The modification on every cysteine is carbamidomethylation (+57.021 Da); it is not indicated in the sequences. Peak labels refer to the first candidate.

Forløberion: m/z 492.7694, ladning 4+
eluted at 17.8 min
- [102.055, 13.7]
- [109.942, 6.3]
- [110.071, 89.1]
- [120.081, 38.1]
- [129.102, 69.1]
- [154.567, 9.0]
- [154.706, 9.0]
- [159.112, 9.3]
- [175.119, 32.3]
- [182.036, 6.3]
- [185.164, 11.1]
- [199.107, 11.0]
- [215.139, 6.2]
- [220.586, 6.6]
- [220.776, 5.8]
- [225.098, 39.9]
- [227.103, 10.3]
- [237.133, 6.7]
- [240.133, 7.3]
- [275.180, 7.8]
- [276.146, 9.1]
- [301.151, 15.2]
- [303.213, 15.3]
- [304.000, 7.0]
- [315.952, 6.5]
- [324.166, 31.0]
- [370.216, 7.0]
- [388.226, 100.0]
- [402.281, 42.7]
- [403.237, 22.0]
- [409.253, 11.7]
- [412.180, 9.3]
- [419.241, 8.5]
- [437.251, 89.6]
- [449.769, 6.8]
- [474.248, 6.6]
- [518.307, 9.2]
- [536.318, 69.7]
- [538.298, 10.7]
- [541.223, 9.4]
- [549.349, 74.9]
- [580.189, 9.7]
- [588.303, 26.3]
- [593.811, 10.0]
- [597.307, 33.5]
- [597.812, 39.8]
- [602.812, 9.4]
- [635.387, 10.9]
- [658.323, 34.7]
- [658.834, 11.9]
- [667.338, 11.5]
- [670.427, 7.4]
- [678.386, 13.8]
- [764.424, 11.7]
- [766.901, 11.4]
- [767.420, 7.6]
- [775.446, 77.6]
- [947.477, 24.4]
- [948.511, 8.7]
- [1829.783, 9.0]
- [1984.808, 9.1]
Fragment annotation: 175.119 y1 +R; 303.213 y2 +K; 402.281 y3 +V; 549.349 y4 +F; 275.180 y4++; 678.386 y5 +E; 775.446 y6 +P; 388.226 y6++; 474.248 y8++ +GD; 538.298 y9++ +K; 602.812 y10++ +E; 667.338 y11++ +E; 225.098 b2 +HS; 324.166 b3 +V; 437.251 b4 +I; 536.318 b5 +V; 635.387 b6 +V; 764.424 b7 +E; 597.307 b11++; 593.811 y10-H2O++; 658.834 y11-NH3++; 419.241 b4-H2O; 518.307 b5-H2O; 588.303 b11-H2O++; 409.253 a4; 199.107 internal-PE-CO; 227.103 internal-PE; 301.151 internal-KGD; 102.055 E immonium; 110.071 H immonium; 120.081 F immonium; 597.812 b11++ M+1
Plausible peptides:
- HSVIVVEEKGDPEFVKR, 0.99
PTMs: none | Chemical formula: C88H142N24O27 | Calculated monoisotopic mass: 1967.0476 Da | Share of listed intensity explained: 74% | Backbone bonds with an ion: 14 of 16 | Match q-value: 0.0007 | Protein: Troponin T (TNT, Q9XZ71) | Residues: 22-38 | Protein's organism: Periplaneta americana

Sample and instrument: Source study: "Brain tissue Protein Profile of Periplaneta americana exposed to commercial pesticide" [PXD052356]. The analysed material came from Periplaneta americana. Sample details: material: brain tissue; treatment: commercial pesticide (Laxman Rekha). Peptides were produced with trypsin as the protease. Fragmentation by HCD; spectra measured on Q Exactive.